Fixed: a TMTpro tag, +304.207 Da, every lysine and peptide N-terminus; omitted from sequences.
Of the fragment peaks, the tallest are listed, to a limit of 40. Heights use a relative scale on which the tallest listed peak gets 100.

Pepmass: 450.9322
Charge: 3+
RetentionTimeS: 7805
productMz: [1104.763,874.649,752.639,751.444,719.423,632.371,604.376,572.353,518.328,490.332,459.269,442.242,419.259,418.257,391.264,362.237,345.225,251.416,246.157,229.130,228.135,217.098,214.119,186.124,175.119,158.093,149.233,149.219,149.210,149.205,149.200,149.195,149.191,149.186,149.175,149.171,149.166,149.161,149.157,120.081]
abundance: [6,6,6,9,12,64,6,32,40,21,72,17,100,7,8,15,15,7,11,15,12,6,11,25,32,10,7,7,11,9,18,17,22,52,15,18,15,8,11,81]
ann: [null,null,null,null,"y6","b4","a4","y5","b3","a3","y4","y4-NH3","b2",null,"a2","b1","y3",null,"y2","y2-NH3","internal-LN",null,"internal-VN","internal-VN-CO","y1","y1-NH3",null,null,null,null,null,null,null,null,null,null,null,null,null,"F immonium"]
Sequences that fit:
  GGVNFLNVAR (secure)
Bonds covered: 9 of 9
Order not shown by the fragments: none

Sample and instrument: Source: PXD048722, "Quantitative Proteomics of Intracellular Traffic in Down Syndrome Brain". The sample was sourced from Mus musculus. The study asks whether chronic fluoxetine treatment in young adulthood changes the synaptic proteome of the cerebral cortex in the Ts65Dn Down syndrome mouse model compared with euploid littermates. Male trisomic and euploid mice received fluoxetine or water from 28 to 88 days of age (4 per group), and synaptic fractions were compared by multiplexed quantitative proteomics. Recorded for this sample: strain: Ts65Dn x B6C3F1 offspring; material: cerebral cortex synaptic fraction; extract: Triton-insoluble synaptic fraction. Digestion of the proteins employed trypsin. Measured on Orbitrap Fusion.